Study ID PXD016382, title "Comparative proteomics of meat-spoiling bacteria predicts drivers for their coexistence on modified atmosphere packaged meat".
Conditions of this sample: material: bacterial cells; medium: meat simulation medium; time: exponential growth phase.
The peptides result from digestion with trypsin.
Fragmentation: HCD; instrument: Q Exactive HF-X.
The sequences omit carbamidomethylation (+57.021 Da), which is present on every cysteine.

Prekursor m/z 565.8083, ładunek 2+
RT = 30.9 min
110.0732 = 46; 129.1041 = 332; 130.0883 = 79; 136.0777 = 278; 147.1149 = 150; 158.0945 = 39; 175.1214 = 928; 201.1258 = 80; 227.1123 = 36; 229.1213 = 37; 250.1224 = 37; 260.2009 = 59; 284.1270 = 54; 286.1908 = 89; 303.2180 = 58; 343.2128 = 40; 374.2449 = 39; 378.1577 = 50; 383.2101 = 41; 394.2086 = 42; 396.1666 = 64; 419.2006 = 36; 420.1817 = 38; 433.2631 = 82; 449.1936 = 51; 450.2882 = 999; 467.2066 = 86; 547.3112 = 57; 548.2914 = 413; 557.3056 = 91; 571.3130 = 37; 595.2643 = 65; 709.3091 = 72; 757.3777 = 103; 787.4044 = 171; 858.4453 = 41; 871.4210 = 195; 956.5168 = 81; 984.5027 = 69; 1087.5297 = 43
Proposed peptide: SRVPMGENLK [strong, 90%]
Molecular formula: C47H83N15O15S; Calculated monoisotopic mass: 1129.5914 Da; Precursor error: +9.4 ppm; Matched intensity: 22%; Backbone bonds with an ion: 5 of 9; Protein match: 2,3-bisphosphoglycerate-dependent phosphoglycerate mutase (gpmA, A0AAW9K2P9); Residues: 143-152; Order not shown by the fragments: S1-V3, P4-M5, G6-E7
Labelled peaks: 129.1041 is y1-H2O+ | 871.4210 is b8+ | 147.1149 is y1+ | 757.3777 is b7+ | 956.5168 is a9+ | 130.0883 is y1-NH3+ | 984.5027 is b9+ | 260.2009 is y2+ | 343.2128 is b3+ | 374.2449 is y3+ | 571.3130 is b5+